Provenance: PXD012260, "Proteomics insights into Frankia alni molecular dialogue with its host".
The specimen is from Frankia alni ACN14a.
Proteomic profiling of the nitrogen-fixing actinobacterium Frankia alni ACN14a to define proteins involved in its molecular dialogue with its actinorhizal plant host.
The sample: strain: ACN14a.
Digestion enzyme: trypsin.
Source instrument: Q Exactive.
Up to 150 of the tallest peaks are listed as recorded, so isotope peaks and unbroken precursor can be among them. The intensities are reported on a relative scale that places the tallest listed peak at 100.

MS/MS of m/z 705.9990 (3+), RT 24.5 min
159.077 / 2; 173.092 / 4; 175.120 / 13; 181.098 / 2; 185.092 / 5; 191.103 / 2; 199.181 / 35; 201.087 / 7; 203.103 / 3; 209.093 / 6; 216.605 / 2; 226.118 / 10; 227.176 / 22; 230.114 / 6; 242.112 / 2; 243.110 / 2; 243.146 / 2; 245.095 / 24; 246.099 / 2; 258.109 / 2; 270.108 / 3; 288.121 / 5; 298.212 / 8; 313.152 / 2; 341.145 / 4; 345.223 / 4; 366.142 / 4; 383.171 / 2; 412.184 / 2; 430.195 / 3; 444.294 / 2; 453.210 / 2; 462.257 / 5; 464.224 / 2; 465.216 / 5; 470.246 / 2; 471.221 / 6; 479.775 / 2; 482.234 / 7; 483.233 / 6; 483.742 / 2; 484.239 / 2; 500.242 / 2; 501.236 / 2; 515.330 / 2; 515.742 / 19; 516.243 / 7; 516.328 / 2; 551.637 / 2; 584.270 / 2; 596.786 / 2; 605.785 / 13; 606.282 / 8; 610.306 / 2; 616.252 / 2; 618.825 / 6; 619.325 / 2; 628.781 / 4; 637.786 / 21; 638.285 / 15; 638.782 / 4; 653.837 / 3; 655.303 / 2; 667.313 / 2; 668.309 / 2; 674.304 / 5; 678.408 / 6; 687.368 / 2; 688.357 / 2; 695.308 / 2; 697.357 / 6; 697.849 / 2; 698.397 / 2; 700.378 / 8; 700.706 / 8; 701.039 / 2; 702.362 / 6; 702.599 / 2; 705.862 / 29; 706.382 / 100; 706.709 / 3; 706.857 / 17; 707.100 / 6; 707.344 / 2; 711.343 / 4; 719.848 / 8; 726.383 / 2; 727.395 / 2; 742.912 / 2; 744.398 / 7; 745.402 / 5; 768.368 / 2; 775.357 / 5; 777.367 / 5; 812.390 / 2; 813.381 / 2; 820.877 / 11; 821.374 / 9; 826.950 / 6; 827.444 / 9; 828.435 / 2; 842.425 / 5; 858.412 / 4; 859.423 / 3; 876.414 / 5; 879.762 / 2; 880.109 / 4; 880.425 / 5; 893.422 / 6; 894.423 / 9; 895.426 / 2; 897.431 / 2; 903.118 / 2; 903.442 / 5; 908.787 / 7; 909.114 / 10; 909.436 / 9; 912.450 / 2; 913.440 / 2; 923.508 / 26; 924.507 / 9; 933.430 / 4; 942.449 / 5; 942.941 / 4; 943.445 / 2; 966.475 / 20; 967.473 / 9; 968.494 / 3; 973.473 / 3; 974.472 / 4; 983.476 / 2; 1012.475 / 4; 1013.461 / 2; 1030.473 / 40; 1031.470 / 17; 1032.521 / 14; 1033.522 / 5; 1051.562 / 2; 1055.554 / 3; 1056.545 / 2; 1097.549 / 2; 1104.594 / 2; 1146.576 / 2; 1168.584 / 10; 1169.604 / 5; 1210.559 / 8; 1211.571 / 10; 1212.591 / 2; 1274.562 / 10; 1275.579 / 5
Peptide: LLAESAAADPM[Oxidation]PGTTGM[Oxidation]GHTR
Estimated confidence: 99%
Chemical formula: C86H142N26O32S2 | Error: +1.3 ppm | Bond coverage: 12 of 20 | Taxon: Frankia alni | Measured neutral mass: 2114.975 Da
Assignments:
| m/z | ion |
|---|---|
| 175.12 | y1 |
| 470.25 | y4 |
| 674.30 | y6 |
| 775.36 | y7 |
| 876.41 | y8 |
| 933.43 | y9 |
| 1030.47 | y10 |
| 515.74 | y10^2+ |
| 1274.56 | y12 |
| 637.79 | y12^2+ |
| 695.31 | y13^2+ |
| 668.31 | y20^3+ |
| 227.18 | b2 |
| 298.21 | b3 |
| 727.40 | b8 |
| 842.43 | b9 |
| 610.31 | y6-CH4SO |
| 430.20 | y8-NH3^2+ |
| 966.48 | y10-CH4SO |
| 1012.48 | y10-H2O |
| 1013.46 | y10-NH3 |
| 483.74 | y10-CH4SO^2+ |
| 1210.56 | y12-CH4SO |
| 605.79 | y12-CH4SO^2+ |
| 628.78 | y12-H2O^2+ |
| 199.18 | a2 |
| 230.11 | int(SAA) |
| 258.11 | int(AAD) |
| 270.11 | int(AES-H2O) |
| 288.12 | int(AES) |
| 484.24 | y10-CH4SO^2+ isotope |
| 516.24 | y10^2+ isotope |
| 606.28 | y12-CH4SO^2+ isotope |
| 638.29 | y12^2+ isotope |
| 638.78 | y12^2+ 2nd isotope |
| 967.47 | y10-CH4SO isotope |
| 1031.47 | y10 isotope |
| 1211.57 | y12-CH4SO isotope |